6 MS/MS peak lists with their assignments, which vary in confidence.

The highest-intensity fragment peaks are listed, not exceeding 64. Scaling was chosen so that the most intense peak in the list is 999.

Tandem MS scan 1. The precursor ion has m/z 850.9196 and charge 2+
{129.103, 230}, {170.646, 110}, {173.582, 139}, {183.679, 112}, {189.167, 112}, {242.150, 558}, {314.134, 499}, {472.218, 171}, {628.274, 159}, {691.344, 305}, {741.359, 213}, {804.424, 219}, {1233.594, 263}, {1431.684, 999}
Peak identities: 691.344: y6 | 804.424: y7 +L | 1233.594: y10 +DWQ | 1431.684: y12 +PT | 129.103: y1-H2O | 242.150: a3 | 314.134: int PTD | 628.274: int PTDWQ | 741.359: int PTDWQL
Best candidate: (ac)-AGVPTDWQLGC(cam)VEVK (confidence 90%)
Bonds covered: 4 of 14 | Order not shown by the fragments: A1-V3, P4-T5, D6-Q8, G10-K15

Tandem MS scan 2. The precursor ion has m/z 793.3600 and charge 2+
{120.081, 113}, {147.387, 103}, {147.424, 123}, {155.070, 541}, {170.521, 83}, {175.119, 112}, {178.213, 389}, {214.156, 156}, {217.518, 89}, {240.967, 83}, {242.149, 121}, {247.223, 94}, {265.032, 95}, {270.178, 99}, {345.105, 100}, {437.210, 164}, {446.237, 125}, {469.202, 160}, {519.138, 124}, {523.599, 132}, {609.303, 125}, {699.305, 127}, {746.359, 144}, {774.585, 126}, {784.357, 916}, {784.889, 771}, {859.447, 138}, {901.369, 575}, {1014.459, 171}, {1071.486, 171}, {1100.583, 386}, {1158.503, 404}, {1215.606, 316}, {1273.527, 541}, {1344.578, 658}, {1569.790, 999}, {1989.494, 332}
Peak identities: 175.119: y1 +R | 437.210: y3 +FD | 699.305: y5 +FD | 901.369: y7 +SD | 1014.459: y8 +L | 1071.486: y9 +G | 1158.503: y10 +S | 1273.527: y11 +D | 1344.578: y12 +A | 242.149: b2 +QL | 214.156: a2 | 784.357: prec-H2O++ | 120.081: Imm-F
Best candidate: QLADSGLSDFDFDR (confidence 99%)
Bonds covered: 9 of 13 | Order not shown by the fragments: Q1-L2, S8-D9, F10-D11, F12-D13

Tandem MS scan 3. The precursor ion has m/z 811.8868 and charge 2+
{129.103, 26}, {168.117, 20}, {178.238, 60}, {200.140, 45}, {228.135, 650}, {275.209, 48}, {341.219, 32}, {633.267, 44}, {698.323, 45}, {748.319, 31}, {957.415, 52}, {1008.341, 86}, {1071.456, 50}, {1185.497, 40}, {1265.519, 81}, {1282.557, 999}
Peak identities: 275.209: y2 +KK | 957.415: y8 | 1071.456: y9 +N | 1185.497: y10 +N | 1282.557: y11 +P | 698.323: y12++ +I | 228.135: b2 +IN | 341.219: b3 +I | 129.103: y1-H2O | 1265.519: y11-NH3 | 633.267: y11-NH3++ | 200.140: a2
Best candidate: INIPNNSSYDDDKK (confidence 90%)
Bonds covered: 6 of 13 | Order not shown by the fragments: I1-N2, S7-D12

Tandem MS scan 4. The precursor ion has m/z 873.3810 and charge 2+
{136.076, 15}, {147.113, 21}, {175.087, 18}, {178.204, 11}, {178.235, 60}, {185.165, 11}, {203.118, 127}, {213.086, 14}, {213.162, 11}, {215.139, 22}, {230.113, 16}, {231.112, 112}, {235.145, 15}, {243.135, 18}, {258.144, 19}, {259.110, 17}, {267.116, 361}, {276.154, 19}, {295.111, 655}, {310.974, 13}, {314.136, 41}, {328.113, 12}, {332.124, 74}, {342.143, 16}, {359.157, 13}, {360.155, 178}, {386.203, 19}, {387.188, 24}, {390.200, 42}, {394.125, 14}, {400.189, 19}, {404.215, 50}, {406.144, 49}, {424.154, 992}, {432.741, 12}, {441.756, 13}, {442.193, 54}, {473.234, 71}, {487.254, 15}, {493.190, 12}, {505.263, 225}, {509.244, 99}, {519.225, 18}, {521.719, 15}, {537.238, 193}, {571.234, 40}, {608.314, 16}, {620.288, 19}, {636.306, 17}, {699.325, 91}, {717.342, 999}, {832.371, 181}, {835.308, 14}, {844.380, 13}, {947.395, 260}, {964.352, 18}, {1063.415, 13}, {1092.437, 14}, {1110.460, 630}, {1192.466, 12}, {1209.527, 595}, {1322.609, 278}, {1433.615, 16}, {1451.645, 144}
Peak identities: 147.113: y1 +K | 276.154: y2 +E | 404.215: y3 +Q | 505.263: y4 +T | 620.288: y5 +D | 717.342: y6 +P | 832.371: y7 +D | 947.395: y8 +D | 1110.460: y9 +Y | 1209.527: y10 +V | 1322.609: y11 +I | 1451.645: y12 +E | 295.111: b2 +M(ox)F | 424.154: b3 +E | 537.238: b4 +I | 636.306: b5 +V | 258.144: y2-H2O | 386.203: y3-H2O | 387.188: y3-NH3 | 487.254: y4-H2O | 699.325: y6-H2O | 1092.437: y9-H2O | 231.112: b2-CH4SO | 360.155: b3-CH4SO | 406.144: b3-H2O | 519.225: b4-H2O | 267.116: a2 | 509.244: a4 | 608.314: a5 | 185.165: int IV-CO | 213.086: int DP | 213.162: int IV | 215.139: int EI-CO | 230.113: int TQ | 243.135: int EI | 314.136: int PDT | 328.113: int DDP | 359.157: int TQE | 390.200: int FEI | 394.125: int YDD | 442.193: int PDTQ | 493.190: int VYDD | 571.234: int PDTQE | 136.076: Imm-Y
Best candidate: M(ox)FEIVYDDPDTQEK (confidence 99%)
Bonds covered: 12 of 13 | Order not shown by the fragments: M1-F2

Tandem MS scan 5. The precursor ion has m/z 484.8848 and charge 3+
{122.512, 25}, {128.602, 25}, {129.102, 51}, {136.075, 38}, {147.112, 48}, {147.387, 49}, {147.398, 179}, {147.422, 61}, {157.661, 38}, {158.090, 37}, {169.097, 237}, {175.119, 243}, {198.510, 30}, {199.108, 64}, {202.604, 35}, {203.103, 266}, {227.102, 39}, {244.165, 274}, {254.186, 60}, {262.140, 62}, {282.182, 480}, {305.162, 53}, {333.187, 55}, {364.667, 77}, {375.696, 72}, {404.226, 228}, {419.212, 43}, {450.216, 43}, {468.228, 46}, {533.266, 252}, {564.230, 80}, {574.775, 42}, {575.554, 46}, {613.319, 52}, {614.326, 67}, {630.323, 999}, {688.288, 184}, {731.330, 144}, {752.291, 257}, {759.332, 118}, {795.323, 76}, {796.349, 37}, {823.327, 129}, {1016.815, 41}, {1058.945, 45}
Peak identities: 175.119: y1 +R | 333.187: y3 +GT | 404.226: y4 +A | 533.266: y5 +E | 630.323: y6 +P | 564.230: b4 | 752.291: b6 +MG | 823.327: b7 +A | 158.090: y1-NH3 | 688.288: b6-CH4SO | 759.332: b7-CH4SO | 169.097: int AP | 199.108: int PE-CO | 227.102: int PE
Best candidate: RMEM(ox)MGAPEAGTR (confidence 50%); alternatively RM(ox)EMMGAPEAGTR (confidence 50%)

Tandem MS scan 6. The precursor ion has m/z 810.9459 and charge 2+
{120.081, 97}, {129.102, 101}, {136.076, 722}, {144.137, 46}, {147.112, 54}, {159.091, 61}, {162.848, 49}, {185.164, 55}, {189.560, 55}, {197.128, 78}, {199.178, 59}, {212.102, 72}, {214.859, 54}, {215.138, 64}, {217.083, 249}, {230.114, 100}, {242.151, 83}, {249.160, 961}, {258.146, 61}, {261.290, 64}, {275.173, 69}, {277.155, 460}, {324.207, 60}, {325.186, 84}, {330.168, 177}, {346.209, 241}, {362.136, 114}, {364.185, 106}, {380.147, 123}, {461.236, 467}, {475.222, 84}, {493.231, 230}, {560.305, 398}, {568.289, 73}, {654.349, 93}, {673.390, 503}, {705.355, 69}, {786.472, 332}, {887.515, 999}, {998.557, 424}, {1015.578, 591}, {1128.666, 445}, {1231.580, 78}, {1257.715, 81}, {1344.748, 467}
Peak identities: 147.112: y1 +K | 275.173: y2 +Q | 346.209: y3 +A | 461.236: y4 +D | 560.305: y5 +V | 673.390: y6 +L | 786.472: y7 +L | 887.515: y8 +T | 1015.578: y9 +Q | 1128.666: y10 +L | 1257.715: y11 +E | 1344.748: y12 +S | 277.155: b2 +IY | 364.185: b3 +S | 493.231: b4 +E | 129.102: y1-H2O | 258.146: y2-NH3 | 998.557: y9-NH3 | 475.222: b4-H2O | 249.160: a2 | 197.128: int TL-H2O | 212.102: int QT-H2O | 215.138: int TL | 217.083: int SE | 230.114: int QT | 242.151: int LQ | 330.168: int SEL | 362.136: int YSE-H2O | 380.147: int YSE | 136.076: Imm-Y
Best candidate: IYSELQTLLVDAQK (confidence 99%)
Bonds covered: 12 of 13 | Order not shown by the fragments: I1-Y2

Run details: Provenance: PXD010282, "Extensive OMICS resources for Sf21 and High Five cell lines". Species in the dataset: Spodoptera frugiperda and Trichoplusia ni. Digestion was done with trypsin. Fragment peaks have been charge-reduced to 1+ wherever their charge could be determined.